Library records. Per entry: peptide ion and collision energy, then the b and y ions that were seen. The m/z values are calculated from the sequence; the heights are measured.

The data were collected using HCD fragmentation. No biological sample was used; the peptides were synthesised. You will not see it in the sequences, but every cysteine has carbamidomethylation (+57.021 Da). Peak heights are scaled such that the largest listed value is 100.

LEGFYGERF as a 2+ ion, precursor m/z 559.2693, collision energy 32
166.086 3 y1+
243.134 27 b2+
300.155 14 b3+
322.187 5 y2+
336.161 2 y5++
451.230 2 y3+
508.251 24 y4+
671.315 39 y5+
818.383 9 y6+
875.405 100 y7+
1004.447 24 y8+

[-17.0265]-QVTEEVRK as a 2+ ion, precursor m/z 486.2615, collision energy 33
147.113 14 y1+
211.108 20 b2+
266.166 2 y4++
303.214 33 y2+
312.155 51 b3+
330.687 17 y5++
381.211 100 y6++
402.282 53 y3+
413.209 2 b7++
430.745 4 y7++
441.198 6 b4+
531.325 64 y4+
570.241 2 b5+
660.367 36 y5+
761.415 25 y6+
825.410 4 b7+

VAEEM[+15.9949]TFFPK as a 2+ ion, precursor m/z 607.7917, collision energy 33
147.113 13 y1+
171.113 68 b2+
244.166 100 y2+
300.155 10 b3+
391.234 45 y3+
393.696 2 y6++
429.198 3 b4+
458.218 2 y7++
522.739 1 y8++
538.302 14 y4+
558.258 4 y9++
639.350 23 y5+
677.281 1 b6+
786.385 19 y6+
824.349 1 b7+
915.428 28 y7+
1044.471 38 y8+
1115.508 29 y9+

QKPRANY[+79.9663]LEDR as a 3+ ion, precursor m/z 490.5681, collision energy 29
175.119 8 y1+
290.146 9 y2+
419.188 9 y3+
532.273 7 y4+
558.745 4 y8++
607.272 100 y9++
671.319 3 y10++
775.302 3 y5+
889.345 1 y6+
960.382 2 y7+

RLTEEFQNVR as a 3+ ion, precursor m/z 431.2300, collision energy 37
175.119 89 y1+
186.124 19 b3++
270.192 20 b2+
274.187 25 y2+
371.240 26 b3+
388.230 72 y3+
500.283 88 b4+
516.289 76 y4+
629.325 100 b5+
663.357 28 y5+
776.394 8 b6+
792.400 5 y6+

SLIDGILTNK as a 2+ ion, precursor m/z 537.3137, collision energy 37
147.113 14 y1+
201.123 100 b2+
261.156 43 y2+
314.207 3 b3+
362.203 63 y3+
475.287 43 y4+
486.256 3 b5+
588.372 5 y5+
645.393 46 y6+
760.420 74 y7+
873.504 44 y8+

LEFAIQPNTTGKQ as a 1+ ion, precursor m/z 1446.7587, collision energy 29
243.134 2 b2+
275.171 1 y2+
332.193 3 y3+
390.202 4 b3+
433.241 5 y4+
461.239 13 b4+
534.288 4 y5+
574.324 8 b5+
648.331 1 y6+
702.382 10 b6+
745.384 100 y7+
873.442 10 y8+
913.478 1 b8+
986.527 6 y9+
1014.525 2 b9+
1057.564 4 y10+
1115.573 3 b10+
1204.632 8 y11+
1300.690 4 b12+
1333.675 1 y12+

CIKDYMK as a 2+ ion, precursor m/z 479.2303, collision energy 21
147.113 90 y1+
274.122 35 b2+
278.153 17 y2+
399.215 10 y6++
441.217 82 y3+
517.244 81 b4+
556.244 18 y4+
680.307 23 b5+
684.339 100 y5+
811.348 80 b6+

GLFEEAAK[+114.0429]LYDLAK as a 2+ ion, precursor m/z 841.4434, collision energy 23
147.113 27 y1+
171.113 4 b2+
218.150 29 y2+
318.181 22 b3+
331.234 30 y3+
446.261 49 y4+
447.224 19 b4+
576.266 26 b5+
609.324 67 y5+
618.335 8 y10++
647.304 33 b6+
676.330 2 b11++
682.856 37 y11++
718.341 37 b7+
722.408 69 y6+
732.872 3 b12++
756.391 100 y12++
768.391 5 b13++
812.933 22 y13++
960.479 47 b8+
964.546 57 y7+
1035.583 69 y8+
1073.563 40 b9+
1106.620 68 y9+
1235.663 38 y10+
1236.626 39 b10+
1351.653 15 b11+
1364.706 15 y11+
1464.737 17 b12+
1511.774 4 y12+
1535.774 17 b13+

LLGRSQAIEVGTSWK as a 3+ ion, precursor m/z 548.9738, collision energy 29
147.113 3 y1+
227.175 7 b2+
333.192 6 y2+
339.184 2 y6++
363.716 10 b7++
420.224 3 y3+
420.259 3 b8++
484.780 5 b9++
521.272 5 y4+
578.293 35 y5+
613.349 9 b12++
655.389 6 b6+
677.362 25 y6+
709.873 100 y13++
726.426 43 b7+
766.415 48 y14++
806.404 41 y7+
839.510 11 b8+
919.488 6 y8+
968.552 16 b9+
990.525 2 y9+

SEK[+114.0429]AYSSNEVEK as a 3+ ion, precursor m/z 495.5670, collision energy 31
147.113 18 y1+
217.082 34 b2+
230.114 4 b3++
265.632 3 b4++
276.155 19 y2+
353.174 4 y6++
375.224 25 y3+
396.690 3 y7++
459.220 18 b3+
504.266 20 y4+
530.257 29 b4+
618.309 40 y5+
634.810 21 y10++
693.320 14 b5+
705.341 67 y6+
780.352 7 b6+
792.373 100 y7+
955.437 21 y8+
1026.474 9 y9+

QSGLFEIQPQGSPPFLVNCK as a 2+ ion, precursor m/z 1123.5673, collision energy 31
147.113 4 y1+
216.098 7 b2+
273.119 8 b3+
307.143 12 y2+
386.203 9 b4+
421.186 26 y3+
520.255 15 y4+
533.272 6 b5+
633.339 13 y5+
662.314 13 b6+
672.342 4 y12++
775.398 11 b7+
780.407 3 y6+
877.460 10 y7+
903.457 7 b8+
974.513 100 y8+
1061.545 9 y9+
1118.566 20 y10+
1246.625 4 y11+
1272.622 3 b12+
1343.678 91 y12+
1471.736 6 y13+
1584.820 7 y14+